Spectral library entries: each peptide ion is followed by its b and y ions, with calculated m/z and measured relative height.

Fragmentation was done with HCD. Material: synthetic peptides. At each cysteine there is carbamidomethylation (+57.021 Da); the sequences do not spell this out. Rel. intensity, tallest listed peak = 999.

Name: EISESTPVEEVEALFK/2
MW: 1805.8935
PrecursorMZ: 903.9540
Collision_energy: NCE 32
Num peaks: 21
147.113 50 y_1
243.134 200 b_2
294.181 140 y_2
330.166 90 b_3
407.265 70 y_3
459.209 60 b_4
478.302 170 y_4
546.241 20 b_5
580.814 190 y_10++
607.345 150 y_5
631.337 40 y_11++
647.288 10 b_6
706.413 110 y_6
835.456 100 y_7
964.499 180 y_8
1063.567 70 y_9
1160.620 999 y_10
1261.667 170 y_11
1348.699 200 y_12
1477.742 50 y_13
1564.774 130 y_14

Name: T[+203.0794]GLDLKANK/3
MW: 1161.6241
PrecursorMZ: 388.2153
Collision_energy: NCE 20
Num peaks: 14
131.081 90 y_2++
147.113 300 y_1
261.156 50 y_2
287.190 300 y_5++
332.193 240 y_3
344.703 40 y_6++
401.245 779 y_7++
429.756 849 y_8++
460.288 180 y_4
573.372 460 y_5
688.399 999 y_6
801.483 300 y_7
831.446 120 b_6
858.504 180 y_8

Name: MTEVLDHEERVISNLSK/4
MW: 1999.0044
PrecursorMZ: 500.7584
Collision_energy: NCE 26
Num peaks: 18
147.113 30 y_1
233.095 80 b_2
234.145 30 y_2
437.905 30 y_11+++
476.248 20 y_12+++
513.942 80 y_13+++
523.304 50 y_9++
546.965 190 y_14+++
548.304 20 y_5
587.825 30 y_10++
589.979 390 y_15+++
623.662 999 y_16+++
656.354 90 y_11++
713.868 130 y_12++
770.410 200 y_13++
819.944 170 y_14++
827.399 20 b_14++
884.465 10 y_15++

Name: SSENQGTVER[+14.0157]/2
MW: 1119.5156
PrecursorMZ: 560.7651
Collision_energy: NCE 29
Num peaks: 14
175.071 140 b_2
189.135 110 y_1
304.114 60 b_3
318.177 170 y_2
409.212 20 y_7++
417.246 190 y_3
418.157 100 b_4
473.733 20 y_8++
518.293 150 y_4
546.215 60 b_5
575.315 999 y_5
703.373 280 y_6
817.416 400 y_7
946.459 120 y_8

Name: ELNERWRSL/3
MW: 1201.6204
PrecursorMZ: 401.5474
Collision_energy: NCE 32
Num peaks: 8
132.102 60 y_1
219.134 50 y_2
359.211 150 y_5++
375.235 60 y_3
423.733 250 y_6++
480.754 999 y_7++
537.296 160 y_8++
561.314 170 y_4

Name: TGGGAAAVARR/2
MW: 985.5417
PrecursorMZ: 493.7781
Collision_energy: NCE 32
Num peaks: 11
159.076 260 b_2
175.119 999 y_1
216.098 120 b_3
273.119 200 b_4
344.156 180 b_5
386.233 160 y_8++
414.744 320 y_9++
443.254 609 y_10++
572.363 260 y_5
643.400 200 y_6
812.437 450 b_10

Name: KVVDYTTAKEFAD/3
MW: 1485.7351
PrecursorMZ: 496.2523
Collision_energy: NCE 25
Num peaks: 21
134.045 999 y_1
205.082 180 y_2
228.171 50 b_2
327.239 80 b_3
340.666 30 y_6++
353.692 80 b_6++
391.190 130 y_7++
439.735 30 b_8++
442.266 310 b_4
481.193 30 y_4
568.303 190 b_10++
605.329 649 b_5
609.288 270 y_5
641.838 420 b_11++
677.356 310 b_12++
680.325 509 y_6
706.377 250 b_6
781.373 629 y_7
807.425 100 b_7
878.462 150 b_8
882.420 50 y_8

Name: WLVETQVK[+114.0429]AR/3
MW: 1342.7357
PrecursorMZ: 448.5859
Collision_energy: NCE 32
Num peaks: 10
175.119 470 y_1
246.156 340 y_2
300.171 250 b_2
399.239 110 b_3
488.294 999 y_3
587.362 769 y_4
629.329 130 b_5
715.421 120 y_5
816.469 330 y_6
945.511 210 y_7

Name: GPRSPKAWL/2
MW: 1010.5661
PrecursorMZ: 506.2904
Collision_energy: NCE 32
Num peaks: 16
132.102 40 y_1
248.137 50 b_5++
311.183 70 b_3
312.185 160 b_6++
318.181 330 y_2
347.703 350 b_7++
389.218 20 y_3
398.215 100 b_4
440.743 639 b_8++
495.267 20 b_5
517.313 10 y_4
614.366 20 y_5
623.362 659 b_6
694.399 999 b_7
701.398 10 y_6
880.479 30 b_8

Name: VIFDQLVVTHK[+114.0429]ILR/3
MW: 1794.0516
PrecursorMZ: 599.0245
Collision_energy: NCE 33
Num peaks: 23
175.119 80 y_1
213.160 260 b_2
288.203 30 y_2
360.228 10 b_3
390.746 30 y_5++
401.287 40 y_3
441.269 50 y_6++
490.804 80 y_7++
540.338 120 y_8++
596.880 130 y_9++
603.314 110 b_5
643.425 100 y_4
660.909 120 y_10++
716.398 10 b_6
718.423 330 y_11++
780.484 160 y_5
791.957 999 y_12++
848.499 110 y_13++
881.532 390 y_6
980.600 539 y_7
1079.668 300 y_8
1192.752 110 y_9
1320.811 20 y_10

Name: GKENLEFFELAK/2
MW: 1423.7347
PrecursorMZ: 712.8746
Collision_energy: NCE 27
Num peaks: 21
147.113 266 y_1
186.124 799 b_2
218.150 333 y_2
315.166 333 b_3
331.234 266 y_3
429.209 133 b_4
460.277 200 y_4
542.293 266 b_5
607.345 200 y_5
671.336 133 b_6
684.364 200 y_11++
754.413 533 y_6
818.404 133 b_7
883.456 932 y_7
965.473 67 b_8
996.540 333 y_8
1094.515 266 b_9
1110.583 666 y_9
1207.599 200 b_10
1239.626 999 y_10
1278.636 200 b_11